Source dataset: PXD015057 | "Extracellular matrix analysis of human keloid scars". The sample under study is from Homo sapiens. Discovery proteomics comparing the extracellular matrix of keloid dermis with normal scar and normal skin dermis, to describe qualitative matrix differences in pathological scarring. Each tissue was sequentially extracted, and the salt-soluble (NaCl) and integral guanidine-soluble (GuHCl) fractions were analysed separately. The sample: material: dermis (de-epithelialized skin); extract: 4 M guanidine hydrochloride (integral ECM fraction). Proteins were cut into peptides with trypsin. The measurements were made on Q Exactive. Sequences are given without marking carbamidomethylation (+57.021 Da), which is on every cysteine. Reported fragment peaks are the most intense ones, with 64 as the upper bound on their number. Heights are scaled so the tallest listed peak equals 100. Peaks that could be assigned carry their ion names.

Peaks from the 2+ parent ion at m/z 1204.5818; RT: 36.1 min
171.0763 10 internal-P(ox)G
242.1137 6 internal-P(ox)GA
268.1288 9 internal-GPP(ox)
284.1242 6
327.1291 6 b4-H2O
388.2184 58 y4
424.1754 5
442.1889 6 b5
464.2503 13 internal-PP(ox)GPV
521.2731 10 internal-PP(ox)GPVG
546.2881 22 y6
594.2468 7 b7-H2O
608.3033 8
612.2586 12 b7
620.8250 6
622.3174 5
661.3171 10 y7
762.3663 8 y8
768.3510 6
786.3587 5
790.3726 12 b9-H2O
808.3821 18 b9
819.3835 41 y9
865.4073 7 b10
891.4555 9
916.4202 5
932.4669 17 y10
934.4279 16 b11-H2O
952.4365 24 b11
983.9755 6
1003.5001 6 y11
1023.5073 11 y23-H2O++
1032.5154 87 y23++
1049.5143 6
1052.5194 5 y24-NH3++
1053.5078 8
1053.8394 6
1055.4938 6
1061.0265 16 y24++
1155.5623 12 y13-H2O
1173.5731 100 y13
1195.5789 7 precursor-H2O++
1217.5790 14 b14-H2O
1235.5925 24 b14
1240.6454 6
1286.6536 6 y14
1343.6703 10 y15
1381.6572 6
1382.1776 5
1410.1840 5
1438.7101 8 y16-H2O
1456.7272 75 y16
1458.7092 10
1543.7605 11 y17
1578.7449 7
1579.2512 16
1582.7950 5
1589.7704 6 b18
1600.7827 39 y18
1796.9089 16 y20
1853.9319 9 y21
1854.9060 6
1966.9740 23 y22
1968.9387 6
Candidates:
1) GETGPP(ox)GPVGSP(ox)GLP(ox)GAIGTDGTP(ox)GAK, probability 75%
Measured neutral mass: 2407.149 Da